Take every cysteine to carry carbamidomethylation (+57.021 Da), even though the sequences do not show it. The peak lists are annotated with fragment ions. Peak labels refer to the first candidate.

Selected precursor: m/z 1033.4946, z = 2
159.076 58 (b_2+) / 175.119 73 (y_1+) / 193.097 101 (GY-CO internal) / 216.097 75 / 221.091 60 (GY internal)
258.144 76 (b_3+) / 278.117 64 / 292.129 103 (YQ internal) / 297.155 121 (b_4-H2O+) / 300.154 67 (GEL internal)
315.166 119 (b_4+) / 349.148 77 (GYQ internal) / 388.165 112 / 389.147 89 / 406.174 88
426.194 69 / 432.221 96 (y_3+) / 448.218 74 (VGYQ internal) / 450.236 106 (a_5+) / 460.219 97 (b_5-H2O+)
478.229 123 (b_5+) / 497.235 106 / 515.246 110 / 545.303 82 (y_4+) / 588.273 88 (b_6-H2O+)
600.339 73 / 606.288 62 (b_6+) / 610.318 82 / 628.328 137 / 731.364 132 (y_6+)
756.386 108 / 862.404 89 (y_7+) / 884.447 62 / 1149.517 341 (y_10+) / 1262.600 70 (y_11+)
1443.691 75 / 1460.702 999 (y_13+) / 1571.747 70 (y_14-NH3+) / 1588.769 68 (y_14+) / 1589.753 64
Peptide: SAVGYQPTLGTEMGELQER (near certain, 99%)
Bond coverage: 12 of 18

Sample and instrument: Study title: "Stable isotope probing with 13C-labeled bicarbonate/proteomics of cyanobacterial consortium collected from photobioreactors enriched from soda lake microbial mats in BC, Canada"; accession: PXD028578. Conditions of this sample: organism: cyanobacterial consortium (Candidatus Phormidium alkaliphilum with heterotrophic bacteria); material: cell pellet; treatment: 13C-bicarbonate (2% 13C); setting: stirred photobioreactor, 16:8 h light:dark. The digesting enzyme was trypsin. The instrument in this experiment was Q Exactive; ions were fragmented by HCD.